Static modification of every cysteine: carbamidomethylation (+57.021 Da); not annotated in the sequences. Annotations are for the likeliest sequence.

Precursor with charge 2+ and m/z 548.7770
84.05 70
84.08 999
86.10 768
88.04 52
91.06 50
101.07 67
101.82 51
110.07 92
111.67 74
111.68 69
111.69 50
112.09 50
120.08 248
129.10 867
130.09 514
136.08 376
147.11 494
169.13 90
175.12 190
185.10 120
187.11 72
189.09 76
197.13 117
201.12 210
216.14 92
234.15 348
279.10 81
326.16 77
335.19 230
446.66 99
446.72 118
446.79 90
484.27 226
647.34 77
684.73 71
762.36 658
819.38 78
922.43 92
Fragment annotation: 147.11 y1, 234.15 y2, 335.19 y3, 185.10 b1, 484.27 b3, 647.34 b4, 762.36 b5, 129.10 y1-H2O, 130.09 y1-NH3, 216.14 y2-H2O, 189.09 internal TS, 279.10 internal YD, 84.08 Imm-K-NH3, 86.10 Imm-L/I, 88.04 Imm-D, 112.09 Imm-R-NH3, 136.08 Imm-Y
Possible sequences:
1) [Formyl]-RWIYDTSK, 0.85
Modifications: formylation on the N-terminus; Elemental formula: C50H73N13O15; Neutral mass: 1095.539 Da; Residues whose order the peaks leave open: W2-I3

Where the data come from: The sample under study is from Homo sapiens. Conditions of this sample: strain: Flp-In T-REx HEK293; material: cell lysate; genotype: stable expression of EGFP-CALCOCO1; treatment: bait: EGFP-CALCOCO1; extract: GFP immunoprecipitate. Digestion protease: trypsin. Acquisition details: instrument Q Exactive, fragmentation HCD.